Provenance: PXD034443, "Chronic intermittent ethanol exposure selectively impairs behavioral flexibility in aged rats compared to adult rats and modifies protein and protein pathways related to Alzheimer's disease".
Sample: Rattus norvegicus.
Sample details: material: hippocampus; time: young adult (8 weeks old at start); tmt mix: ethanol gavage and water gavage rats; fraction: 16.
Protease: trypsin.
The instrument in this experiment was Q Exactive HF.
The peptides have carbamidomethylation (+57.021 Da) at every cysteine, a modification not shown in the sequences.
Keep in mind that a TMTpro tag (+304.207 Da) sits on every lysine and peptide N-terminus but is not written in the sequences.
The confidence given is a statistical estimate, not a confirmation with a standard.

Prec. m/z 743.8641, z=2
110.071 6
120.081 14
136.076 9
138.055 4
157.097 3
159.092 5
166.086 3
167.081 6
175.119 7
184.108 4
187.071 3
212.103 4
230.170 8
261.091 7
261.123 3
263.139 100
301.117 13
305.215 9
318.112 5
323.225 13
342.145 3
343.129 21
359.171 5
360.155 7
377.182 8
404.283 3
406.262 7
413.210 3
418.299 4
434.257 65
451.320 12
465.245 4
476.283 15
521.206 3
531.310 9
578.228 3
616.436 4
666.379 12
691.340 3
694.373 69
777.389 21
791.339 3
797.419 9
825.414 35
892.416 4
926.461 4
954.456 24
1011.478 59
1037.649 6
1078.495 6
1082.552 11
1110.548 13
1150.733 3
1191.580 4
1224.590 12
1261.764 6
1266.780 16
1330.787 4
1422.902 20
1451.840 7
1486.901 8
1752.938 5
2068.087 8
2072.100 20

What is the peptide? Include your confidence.
1. EPYMEGVNPF | 99%

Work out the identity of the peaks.
263.14  y2
694.37  b3
434.26  b1
1011.48  b6
825.41  b4
954.46  b5
120.08  Imm-F
1110.55  b7
1224.59  b8
666.38  a3
1082.55  a7
797.42  a4
531.31  b2
305.22  intact tag
136.08  Imm-Y
377.18  y3
360.16  y3-NH3
406.26  a1
261.09  int(ME)
359.17  y3-H2O
318.11  int(MEG)
212.10  int(NP)
926.46  a5
184.11  int(NP-CO)
261.12  int(PY)
521.21  int(PYME)
578.23  int(PYMEG)
187.07  int(EG)
157.10  int(GV)
166.09  y1

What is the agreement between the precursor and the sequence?
Theoretical m/z 743.8640; mass error +0.1 ppm.